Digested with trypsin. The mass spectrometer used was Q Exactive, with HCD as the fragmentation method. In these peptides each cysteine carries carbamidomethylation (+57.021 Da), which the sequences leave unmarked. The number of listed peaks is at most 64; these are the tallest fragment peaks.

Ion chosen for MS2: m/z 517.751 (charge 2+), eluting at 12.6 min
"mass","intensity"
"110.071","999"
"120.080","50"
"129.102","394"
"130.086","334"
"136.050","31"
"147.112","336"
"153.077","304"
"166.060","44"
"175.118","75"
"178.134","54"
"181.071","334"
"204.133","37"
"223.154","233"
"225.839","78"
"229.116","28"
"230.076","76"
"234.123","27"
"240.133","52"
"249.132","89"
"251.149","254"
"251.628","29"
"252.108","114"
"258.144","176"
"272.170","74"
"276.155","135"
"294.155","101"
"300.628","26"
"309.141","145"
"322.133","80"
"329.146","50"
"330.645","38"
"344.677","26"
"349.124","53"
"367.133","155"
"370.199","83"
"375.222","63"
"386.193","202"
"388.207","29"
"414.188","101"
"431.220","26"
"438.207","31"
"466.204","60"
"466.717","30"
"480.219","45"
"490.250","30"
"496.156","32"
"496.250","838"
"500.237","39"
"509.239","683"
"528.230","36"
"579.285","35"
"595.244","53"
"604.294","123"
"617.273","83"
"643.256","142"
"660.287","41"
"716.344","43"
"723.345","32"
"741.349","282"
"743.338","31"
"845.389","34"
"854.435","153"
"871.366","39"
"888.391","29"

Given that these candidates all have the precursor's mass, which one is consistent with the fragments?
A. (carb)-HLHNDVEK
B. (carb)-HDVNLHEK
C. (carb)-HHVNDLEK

A fits best. Count the b and y ions that match: 13 for A, 5 for B and 5 for C.

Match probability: 0.85
Fragment annotation: 110.071 imm(H), 509.239 precursor-NH3^2+, 129.102 y1-H2O, 147.112 y1, 130.086 y1-NH3, 181.071 b1, 153.077 a1, 741.349 y6, 251.149 int. LH, 223.154 int. LH-CO, 258.144 y2-H2O, 367.133 int. HND, 854.435 y7, 643.256 b5-NH3, 276.155 y2, 604.294 y5, 252.108 int. HN, 294.155 b2, 322.133 b5-NH3^2+, 230.076 int. ND, 375.222 y3, 466.204 int. HNDV, 329.146 int. NDV, 480.219 int. LHND, 660.287 b5, 871.366 b7-NH3, 330.645 b5^2+, 528.230 b4-NH3, 723.345 y6-H2O, 490.250 y4, 888.391 b7, 229.116 int. VE, 431.220 b3